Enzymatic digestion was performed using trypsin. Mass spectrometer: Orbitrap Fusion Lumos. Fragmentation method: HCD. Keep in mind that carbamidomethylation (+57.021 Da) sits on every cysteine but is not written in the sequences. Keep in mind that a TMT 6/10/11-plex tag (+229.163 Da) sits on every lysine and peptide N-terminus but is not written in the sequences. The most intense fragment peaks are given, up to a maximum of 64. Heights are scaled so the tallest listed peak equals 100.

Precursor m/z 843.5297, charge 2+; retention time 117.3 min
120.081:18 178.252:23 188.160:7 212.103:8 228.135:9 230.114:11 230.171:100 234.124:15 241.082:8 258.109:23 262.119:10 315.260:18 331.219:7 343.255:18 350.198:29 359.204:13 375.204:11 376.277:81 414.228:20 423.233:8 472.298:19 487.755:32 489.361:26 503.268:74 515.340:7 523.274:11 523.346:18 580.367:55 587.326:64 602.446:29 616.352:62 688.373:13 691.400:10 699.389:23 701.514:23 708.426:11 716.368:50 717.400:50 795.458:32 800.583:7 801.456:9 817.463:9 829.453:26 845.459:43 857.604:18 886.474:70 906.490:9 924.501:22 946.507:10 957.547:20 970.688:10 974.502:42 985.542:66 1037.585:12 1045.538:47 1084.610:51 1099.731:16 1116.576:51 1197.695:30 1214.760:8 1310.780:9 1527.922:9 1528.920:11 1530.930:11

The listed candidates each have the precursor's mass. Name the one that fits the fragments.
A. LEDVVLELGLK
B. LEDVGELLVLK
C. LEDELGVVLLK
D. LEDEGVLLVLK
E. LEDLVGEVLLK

Best fit: C
Counting the matched b and y ions gives 9 for A, 11 for B, 19 for C, 13 for D and 13 for E.

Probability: 0.99
Peaks accounted for: whole tag (230.171), a1 (315.260), b1 (343.255), y1 (376.277), b2 (472.298), y2 (489.361), b3 (587.326), y3 (602.446), a4 (688.373), y4 (701.514), b4 (716.368), y5 (800.583), a5 (801.456), b5 (829.453), y6 (857.604), b6 (886.474), a7 (957.547), y7 (970.688), b7 (985.542), b8 (1084.610), y8 (1099.731), b9 (1197.695), y9 (1214.760), b10 (1310.780)
Further peaks fit a co-eluting peptide: TGDITQEAAINFLESQGFK (3+, m/z 843.12): b3 (503.268), y2 (523.346), y3 (580.367), b4 (616.352), y4 (708.426), b5 (717.400), y5 (795.458), b6 (845.459), y6 (924.501), b7 (974.502), y7 (1037.585), b8 (1045.538), b9 (1116.576)